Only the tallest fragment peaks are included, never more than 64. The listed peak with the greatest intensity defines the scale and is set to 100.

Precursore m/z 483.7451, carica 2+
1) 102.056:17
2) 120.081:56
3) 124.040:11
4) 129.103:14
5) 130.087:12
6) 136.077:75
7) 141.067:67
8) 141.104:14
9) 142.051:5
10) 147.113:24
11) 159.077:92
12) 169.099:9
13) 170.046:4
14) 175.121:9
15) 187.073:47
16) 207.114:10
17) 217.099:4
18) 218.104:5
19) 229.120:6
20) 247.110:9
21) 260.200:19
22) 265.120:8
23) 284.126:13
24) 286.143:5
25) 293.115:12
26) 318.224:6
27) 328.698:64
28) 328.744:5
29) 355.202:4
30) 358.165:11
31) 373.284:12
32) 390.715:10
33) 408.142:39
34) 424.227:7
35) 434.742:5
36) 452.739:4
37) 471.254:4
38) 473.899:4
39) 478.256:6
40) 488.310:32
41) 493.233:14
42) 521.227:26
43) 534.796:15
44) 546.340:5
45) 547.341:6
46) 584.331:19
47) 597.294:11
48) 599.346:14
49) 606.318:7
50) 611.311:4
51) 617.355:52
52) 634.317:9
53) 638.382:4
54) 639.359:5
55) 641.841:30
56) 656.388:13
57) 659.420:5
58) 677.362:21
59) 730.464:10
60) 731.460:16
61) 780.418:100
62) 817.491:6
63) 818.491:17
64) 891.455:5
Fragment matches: 102.06 Imm-E, 129.10 y1-H2O+, 130.09 y1-NH3+, 136.08 Imm-Y, 147.11 y1+, 159.08 a2+, 187.07 b2+, 229.12 int(DL), 260.20 y2+, 265.12 int(EY-CO), 293.12 int(EY), 358.17 int(EDL), 373.28 y3+, 390.72 y6++, 408.14 int(YED), 488.31 y4+, 521.23 int(YEDL), 599.35 y5-H2O+, 617.36 y5+, 780.42 y6+, 891.46 y7-H2O+
ID: GEYEDLIK (confidence 99%)
Mods: none | Precursor mass error: +5.2 ppm | Explained intensity: 53% | Bonds covered: 6 of 7 | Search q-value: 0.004 | Source protein: Chaperonin GroEL (groL, A0A4V0YRB5) | Observed mass: 965.476 Da | Peptide ends: one end was not made by the enzyme | Residues whose order the peaks leave open: G1-E2

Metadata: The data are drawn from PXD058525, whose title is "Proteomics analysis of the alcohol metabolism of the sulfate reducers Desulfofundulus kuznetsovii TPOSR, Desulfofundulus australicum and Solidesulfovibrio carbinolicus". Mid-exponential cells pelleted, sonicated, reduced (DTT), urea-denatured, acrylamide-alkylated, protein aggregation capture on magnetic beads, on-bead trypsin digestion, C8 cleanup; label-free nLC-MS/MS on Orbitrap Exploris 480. Proteolysis was carried out with trypsin. The spectra come from Orbitrap Exploris 480, and fragmentation was by HCD.